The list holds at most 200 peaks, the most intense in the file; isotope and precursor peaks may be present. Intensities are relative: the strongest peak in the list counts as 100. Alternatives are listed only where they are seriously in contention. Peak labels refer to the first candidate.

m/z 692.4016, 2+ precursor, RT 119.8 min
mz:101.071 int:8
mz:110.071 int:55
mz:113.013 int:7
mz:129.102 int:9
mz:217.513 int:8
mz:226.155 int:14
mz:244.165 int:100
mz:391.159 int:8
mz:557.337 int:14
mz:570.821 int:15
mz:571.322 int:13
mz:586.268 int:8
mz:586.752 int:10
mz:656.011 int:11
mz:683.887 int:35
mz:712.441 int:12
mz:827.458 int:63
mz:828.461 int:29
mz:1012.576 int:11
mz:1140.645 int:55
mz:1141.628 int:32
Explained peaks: 244.165 y2 +PK; 557.337 y4 +K(cam)Q; 712.441 b6; 827.458 b7 +D; 1012.576 b8 +K(cam); 1140.645 b9 +Q; 570.821 b9^2; 129.102 y1-H2O; 226.155 y2-H2O; 683.887 p-NH3^2; 101.071 immonium Q; 571.322 b9^2+i; 828.461 b7+i
Proposed peptide: RIISEIDK(cam)QPK (40%) or anything else (60%)
Precursor neutral mass: 1382.789 Da

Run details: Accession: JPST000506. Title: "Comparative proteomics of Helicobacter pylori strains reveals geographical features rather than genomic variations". The sample: organism: Helicobacter pylori. The proteins had been digested by trypsin.